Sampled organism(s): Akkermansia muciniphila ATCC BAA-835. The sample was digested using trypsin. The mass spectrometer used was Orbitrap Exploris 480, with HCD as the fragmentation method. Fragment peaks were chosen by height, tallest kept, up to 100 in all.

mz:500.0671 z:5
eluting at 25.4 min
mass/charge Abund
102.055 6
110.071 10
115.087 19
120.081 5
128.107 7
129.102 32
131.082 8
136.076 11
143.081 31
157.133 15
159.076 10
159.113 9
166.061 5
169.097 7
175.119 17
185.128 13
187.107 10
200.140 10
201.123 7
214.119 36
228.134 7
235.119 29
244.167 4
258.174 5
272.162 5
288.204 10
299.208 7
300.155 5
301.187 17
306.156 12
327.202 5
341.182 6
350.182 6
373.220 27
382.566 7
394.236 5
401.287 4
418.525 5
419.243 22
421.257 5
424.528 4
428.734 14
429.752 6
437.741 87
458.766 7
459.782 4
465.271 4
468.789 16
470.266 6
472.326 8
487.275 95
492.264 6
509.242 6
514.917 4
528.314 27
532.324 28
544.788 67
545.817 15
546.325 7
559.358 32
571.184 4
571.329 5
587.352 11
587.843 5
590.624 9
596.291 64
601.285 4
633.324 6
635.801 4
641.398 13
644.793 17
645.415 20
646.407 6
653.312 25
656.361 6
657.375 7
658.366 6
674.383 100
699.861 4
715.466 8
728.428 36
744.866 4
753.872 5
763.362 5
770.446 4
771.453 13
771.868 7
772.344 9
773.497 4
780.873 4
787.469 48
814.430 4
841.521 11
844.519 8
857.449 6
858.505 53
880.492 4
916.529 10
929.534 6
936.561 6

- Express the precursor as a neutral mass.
  (m/z − 1.00728) × 5 = 2495.299 Da.

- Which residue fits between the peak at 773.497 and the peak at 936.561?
  Observed difference: 163.064. Matching residue: tyrosine (Y). Residue mass: 163.063.

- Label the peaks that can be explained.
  {"y8^2+": 487.275, "y7^2+": 437.741, "y9^2+": 544.788, "y10^2+": 596.291, "b2": 235.119, "b5": 532.324, "y6^2+": 373.220, "y11^2+": 653.312, "b4": 419.243, "b6": 645.415, "y11-NH3^2+": 644.793, "y1": 175.119, "b8^2+": 468.789, "b10^2+": 545.817, "internal AL-CO": 157.133, "y7-H2O^2+": 428.734, "internal AL": 185.128, "b3": 306.156, "imm. Y": 136.076, "b11-H2O^2+": 587.352, "internal GT": 159.076, "imm. H": 110.071, "y2": 288.204, "internal GT-CO": 131.082, "y14-H2O^2+": 771.868, "imm. E": 102.055, "y7-NH3": 857.449, "b8": 936.561, "b11-NH3^2+": 587.843, "b14-NH3^2+": 753.872, "y4^2+": 258.174, "y14^2+": 780.873, "b8-H2O^2+": 459.782, "b7": 773.497}

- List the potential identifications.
  PHALLLKYPGTNCDVETERALR
Certainty: 99%
Probable co-eluting peptide: AAALDSALIR (2+, m/z 500.79): b2 143.081, b3 214.119, b4 327.202, y3 401.287, y4 472.326, y5 559.358, y6 674.383, y7 787.469, y8 858.505